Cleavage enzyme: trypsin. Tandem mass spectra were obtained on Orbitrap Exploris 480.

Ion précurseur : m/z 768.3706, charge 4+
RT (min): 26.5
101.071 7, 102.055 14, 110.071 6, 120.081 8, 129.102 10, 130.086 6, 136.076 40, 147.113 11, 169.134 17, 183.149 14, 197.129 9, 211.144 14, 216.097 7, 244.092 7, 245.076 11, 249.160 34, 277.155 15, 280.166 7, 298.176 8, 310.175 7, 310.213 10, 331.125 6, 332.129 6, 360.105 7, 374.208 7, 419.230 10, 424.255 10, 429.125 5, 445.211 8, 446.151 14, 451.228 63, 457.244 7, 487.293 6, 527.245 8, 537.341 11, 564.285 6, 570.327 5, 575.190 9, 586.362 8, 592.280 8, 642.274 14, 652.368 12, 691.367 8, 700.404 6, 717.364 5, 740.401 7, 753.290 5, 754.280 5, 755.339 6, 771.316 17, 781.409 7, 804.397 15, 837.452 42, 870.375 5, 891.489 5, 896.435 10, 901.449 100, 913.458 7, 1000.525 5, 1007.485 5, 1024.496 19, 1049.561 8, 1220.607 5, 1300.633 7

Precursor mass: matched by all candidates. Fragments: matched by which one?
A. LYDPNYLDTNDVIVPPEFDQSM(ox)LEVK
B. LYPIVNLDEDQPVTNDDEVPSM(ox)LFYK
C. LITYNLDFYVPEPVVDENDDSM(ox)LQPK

Option B.

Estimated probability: 0.99
Annotation: {"y1+": 147.113, "y2+": 310.175, "y3+": 457.244, "y4+": 570.327, "y5+": 717.364, "y6+": 804.397, "y7+": 901.449, "y7++": 451.228, "y8+": 1000.525, "b2+": 277.155, "b3+": 374.208, "b4+": 487.293, "b5+": 586.362, "b6+": 700.404, "b11+": 1300.633, "y1-H2O+": 129.102, "y1-NH3+": 130.086, "y6-CH4SO+": 740.401, "y7-CH4SO+": 837.452, "y7-CH4SO++": 419.230, "a2+": 249.160, "int PV-CO": 169.134, "int PI-CO": 183.149, "int PV": 197.129, "int PI": 211.144, "int TN": 216.097, "int DQ": 244.092, "int DE": 245.076, "int PVT-H2O": 280.166, "int PVT": 298.176, "int PIV": 310.213, "int TND": 331.125, "int PSM(ox)": 332.129, "int DED": 360.105, "int PIVN": 424.255, "int PSM(ox)L": 445.211, "int TNDD": 446.151, "int PVTND": 527.245, "int PIVNL": 537.341, "int PSM(ox)LF": 592.280, "int PVTNDD": 642.274, "int PIVNLD": 652.368, "int PSM(ox)LFY": 755.339, "imm. Q": 101.071, "imm. E": 102.055, "imm. F": 120.081, "imm. Y": 136.076}